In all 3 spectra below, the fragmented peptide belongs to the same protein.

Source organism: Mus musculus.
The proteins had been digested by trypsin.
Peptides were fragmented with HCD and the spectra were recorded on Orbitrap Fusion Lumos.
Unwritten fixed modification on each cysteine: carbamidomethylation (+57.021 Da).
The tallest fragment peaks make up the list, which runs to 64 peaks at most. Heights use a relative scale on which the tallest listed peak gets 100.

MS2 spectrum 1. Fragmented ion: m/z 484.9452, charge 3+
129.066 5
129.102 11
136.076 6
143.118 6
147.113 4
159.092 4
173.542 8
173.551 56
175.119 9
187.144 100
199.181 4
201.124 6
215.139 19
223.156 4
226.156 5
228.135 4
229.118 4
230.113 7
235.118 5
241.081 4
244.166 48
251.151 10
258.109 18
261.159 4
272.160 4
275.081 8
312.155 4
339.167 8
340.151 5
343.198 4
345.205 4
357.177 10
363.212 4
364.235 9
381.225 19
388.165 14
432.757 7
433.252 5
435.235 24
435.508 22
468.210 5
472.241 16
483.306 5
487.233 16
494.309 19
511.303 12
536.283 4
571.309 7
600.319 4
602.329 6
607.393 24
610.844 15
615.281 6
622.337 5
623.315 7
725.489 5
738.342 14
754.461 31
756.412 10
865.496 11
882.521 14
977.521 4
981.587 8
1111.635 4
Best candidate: TLQEVQFLLHPK
Assignment confidence: high
Runners-up: none found
Assigned peaks:
129.066 5 ?
129.102 11 y1-18
136.076 6 ?
143.118 6 ?
147.113 4 y1
159.092 4 ?
173.542 8 ?
173.551 56 ?
175.119 9 ?
187.144 100 a2
199.181 4 ?
201.124 6 int EV-28
215.139 19 b2
223.156 4 int LH-28
226.156 5 y2-18
228.135 4 int VQ
229.118 4 int EV
230.113 7 int QE-28
235.118 5 int HP
241.081 4 ?
244.166 48 y2
251.151 10 int LH
258.109 18 int QE
261.159 4 int FL
272.160 4 ?
275.081 8 ?
312.155 4 ?
339.167 8 int QEV-18
340.151 5 ?
343.198 4 b3
345.205 4 ?
357.177 10 int QEV
363.212 4 y3-18
364.235 9 int LLH
381.225 19 y3
388.165 14 ?
432.757 7 ?
433.252 5 y7-17^2+
435.235 24 ?
435.508 22 ?
468.210 5 ?
472.241 16 b4
483.306 5 ?
487.233 16 ?
494.309 19 y4
511.303 12 int FLLH
536.283 4 ?
571.309 7 b5
600.319 4 ?
602.329 6 ?
607.393 24 y5
610.844 15 y10-18^2+
615.281 6 ?
622.337 5 ?
623.315 7 ?
725.489 5 ?
738.342 14 ?
754.461 31 y6
756.412 10 ?
865.496 11 y7-17
882.521 14 y7
977.521 4 ?
981.587 8 y8
1111.635 4 ?

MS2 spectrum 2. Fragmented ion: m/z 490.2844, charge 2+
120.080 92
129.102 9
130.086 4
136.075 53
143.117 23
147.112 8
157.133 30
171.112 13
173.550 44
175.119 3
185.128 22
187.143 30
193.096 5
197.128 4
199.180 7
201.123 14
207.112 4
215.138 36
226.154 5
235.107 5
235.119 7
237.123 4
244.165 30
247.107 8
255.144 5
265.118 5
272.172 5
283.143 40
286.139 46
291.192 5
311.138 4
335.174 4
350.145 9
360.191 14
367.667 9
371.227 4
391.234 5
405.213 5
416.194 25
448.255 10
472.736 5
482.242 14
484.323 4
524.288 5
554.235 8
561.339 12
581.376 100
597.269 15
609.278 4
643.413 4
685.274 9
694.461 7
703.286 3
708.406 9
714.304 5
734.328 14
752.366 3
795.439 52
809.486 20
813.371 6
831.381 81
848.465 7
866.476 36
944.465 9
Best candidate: IASFLGFPK
Assignment confidence: high
Runners-up: none found
Assigned peaks:
120.080 92 imm(F)
129.102 9 y1-18
130.086 4 y1-17
136.075 53 ?
143.117 23 ?
147.112 8 y1
157.133 30 a2
171.112 13 ?
173.550 44 ?
175.119 3 ?
185.128 22 b2
187.143 30 ?
193.096 5 ?
197.128 4 ?
199.180 7 ?
201.123 14 ?
207.112 4 ?
215.138 36 ?
226.154 5 y2-18
235.107 5 ?
235.119 7 ?
237.123 4 ?
244.165 30 y2
247.107 8 ?
255.144 5 ?
265.118 5 ?
272.172 5 ?
283.143 40 ?
286.139 46 ?
291.192 5 ?
311.138 4 ?
335.174 4 ?
350.145 9 ?
360.191 14 ?
367.667 9 ?
371.227 4 ?
391.234 5 y3
405.213 5 int SFLG
416.194 25 ?
448.255 10 y4
472.736 5 ?
482.242 14 ?
484.323 4 ?
524.288 5 ?
554.235 8 ?
561.339 12 y5
581.376 100 ?
597.269 15 ?
609.278 4 ?
643.413 4 ?
685.274 9 ?
694.461 7 ?
703.286 3 ?
708.406 9 y6
714.304 5 ?
734.328 14 ?
752.366 3 ?
795.439 52 y7
809.486 20 ?
813.371 6 ?
831.381 81 ?
848.465 7 y8-18
866.476 36 y8
944.465 9 ?
Another precursor seems to contribute: FYTLIPHDFGMK, 3+, precursor 490.25. Ions: 311.14 (b2), 335.17 (y3), 482.24 (y4), 597.27 (y5), 734.33 (y6), 831.38 (y7), 944.47 (y8)

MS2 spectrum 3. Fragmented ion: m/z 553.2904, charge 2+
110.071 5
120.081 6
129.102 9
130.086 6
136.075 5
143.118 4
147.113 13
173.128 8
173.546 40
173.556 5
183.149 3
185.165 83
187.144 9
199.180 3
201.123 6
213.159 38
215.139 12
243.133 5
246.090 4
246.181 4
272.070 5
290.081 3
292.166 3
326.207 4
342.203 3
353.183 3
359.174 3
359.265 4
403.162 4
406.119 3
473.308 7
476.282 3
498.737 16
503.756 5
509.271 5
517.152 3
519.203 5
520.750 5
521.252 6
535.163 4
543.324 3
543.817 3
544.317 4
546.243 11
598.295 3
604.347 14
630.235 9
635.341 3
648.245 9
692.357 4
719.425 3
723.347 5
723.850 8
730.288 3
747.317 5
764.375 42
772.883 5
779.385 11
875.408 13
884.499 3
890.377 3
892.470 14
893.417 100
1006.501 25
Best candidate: VLECMNLVK
Assignment confidence: high
Runners-up: none found
Assigned peaks:
110.071 5 ?
120.081 6 ?
129.102 9 y1-18
130.086 6 y1-17
136.075 5 ?
143.118 4 ?
147.113 13 y1
173.128 8 ?
173.546 40 ?
173.556 5 ?
183.149 3 ?
185.165 83 a2
187.144 9 ?
199.180 3 ?
201.123 6 ?
213.159 38 b2
215.139 12 int LE-28
243.133 5 int LE
246.090 4 int MN
246.181 4 y2
272.070 5 int EC-18
290.081 3 int EC
292.166 3 ?
326.207 4 ?
342.203 3 b3
353.183 3 ?
359.174 3 int MNL
359.265 4 y3
403.162 4 int LEC
406.119 3 int CMN
473.308 7 y4
476.282 3 ?
498.737 16 ?
503.756 5 y8^2+
509.271 5 ?
517.152 3 ?
519.203 5 int CMNL
520.750 5 ?
521.252 6 ?
535.163 4 int ECMN
543.324 3 ?
543.817 3 ?
544.317 4 ?
546.243 11 ?
598.295 3 ?
604.347 14 y5
630.235 9 ?
635.341 3 ?
648.245 9 ?
692.357 4 ?
719.425 3 ?
723.347 5 ?
723.850 8 ?
730.288 3 b6-17
747.317 5 b6
764.375 42 y6
772.883 5 ?
779.385 11 ?
875.408 13 y7-18
884.499 3 ?
890.377 3 ?
892.470 14 ?
893.417 100 y7
1006.501 25 y8

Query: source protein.
Protein mono-ADP-ribosyltransferase PARP14 (Parp14, Q2EMV9).